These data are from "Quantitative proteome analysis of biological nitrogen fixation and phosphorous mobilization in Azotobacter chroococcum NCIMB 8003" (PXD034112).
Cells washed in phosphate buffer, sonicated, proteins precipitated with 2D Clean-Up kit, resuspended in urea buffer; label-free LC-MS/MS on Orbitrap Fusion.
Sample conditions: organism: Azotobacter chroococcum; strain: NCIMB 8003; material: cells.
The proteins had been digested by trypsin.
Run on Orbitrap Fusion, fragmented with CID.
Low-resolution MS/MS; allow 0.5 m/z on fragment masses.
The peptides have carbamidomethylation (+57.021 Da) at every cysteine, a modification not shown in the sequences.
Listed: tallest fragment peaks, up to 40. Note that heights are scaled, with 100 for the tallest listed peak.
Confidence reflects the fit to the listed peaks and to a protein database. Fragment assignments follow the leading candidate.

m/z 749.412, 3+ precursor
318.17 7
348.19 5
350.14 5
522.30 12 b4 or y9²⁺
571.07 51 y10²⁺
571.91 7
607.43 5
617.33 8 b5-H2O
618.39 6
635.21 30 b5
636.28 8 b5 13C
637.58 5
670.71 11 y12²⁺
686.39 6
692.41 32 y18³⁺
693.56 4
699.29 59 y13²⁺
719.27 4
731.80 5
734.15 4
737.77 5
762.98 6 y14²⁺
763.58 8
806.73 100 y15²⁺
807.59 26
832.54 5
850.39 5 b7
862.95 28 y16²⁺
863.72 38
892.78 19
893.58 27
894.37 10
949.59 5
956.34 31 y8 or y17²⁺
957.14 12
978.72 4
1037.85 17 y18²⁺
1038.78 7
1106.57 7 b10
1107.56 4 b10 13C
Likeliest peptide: ATYWLSQGAQPSERVAQLLK [very strong, 99%]
Chemical formula: C101H160N28O30; Monoisotopic mass: 2245.1855 Da; Cleavages seen: 7 of 19; Precursor neutral mass: 2245.214 Da